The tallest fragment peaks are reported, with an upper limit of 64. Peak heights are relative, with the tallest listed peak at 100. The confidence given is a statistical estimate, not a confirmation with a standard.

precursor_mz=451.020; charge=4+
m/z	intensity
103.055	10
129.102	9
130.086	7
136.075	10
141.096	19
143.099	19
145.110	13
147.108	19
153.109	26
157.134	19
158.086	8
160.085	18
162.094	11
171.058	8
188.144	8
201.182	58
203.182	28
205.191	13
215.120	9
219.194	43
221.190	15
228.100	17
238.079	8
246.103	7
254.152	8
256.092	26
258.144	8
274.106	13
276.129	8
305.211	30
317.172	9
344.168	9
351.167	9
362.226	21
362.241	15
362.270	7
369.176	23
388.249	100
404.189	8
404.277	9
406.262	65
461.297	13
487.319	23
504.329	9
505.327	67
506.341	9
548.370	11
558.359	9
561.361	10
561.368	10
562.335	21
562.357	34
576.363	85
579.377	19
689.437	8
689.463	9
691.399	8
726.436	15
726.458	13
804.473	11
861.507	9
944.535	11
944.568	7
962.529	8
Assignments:
576.363  b3
505.327  b2
406.262  b1
562.357  y2-17
305.211  intact tag
487.319  b2-18
579.377  y2
726.436  y3
944.535  b7-18
548.370  a3
804.473  b5
561.361  y2-18
861.507  b6
558.359  b3-18
689.463  b4
962.529  b7
Top candidate: [+304.2054]-TVALDGTLFQK[+304.2054]
Probability: 99%
Mods: an iTRAQ 8-plex tag on the N-terminus and an iTRAQ 8-plex tag on K11 | Explained intensity: 35% | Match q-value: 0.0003 | Source protein: Structural maintenance of chromosomes protein 1A (Smc1a, Q9CU62) | Organism: Mus musculus | Order not shown by the fragments: Q10-K11

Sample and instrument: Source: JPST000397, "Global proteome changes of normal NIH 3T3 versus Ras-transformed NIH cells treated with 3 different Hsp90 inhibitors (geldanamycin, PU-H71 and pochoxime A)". Sampled organism(s): Mus musculus. Conditions of this sample: material: cultured fibroblast cells; time: 24 h treatment; medium: DMEM with 10% fetal bovine serum; mixed in run: normal NIH-3T3 and Ras-transformed NIH-3T3 cells treated with vehicle (DMSO), geldanamycin, PU-H71 or pochoxime A. Enzyme: trypsin. Data acquired on TripleTOF 5600.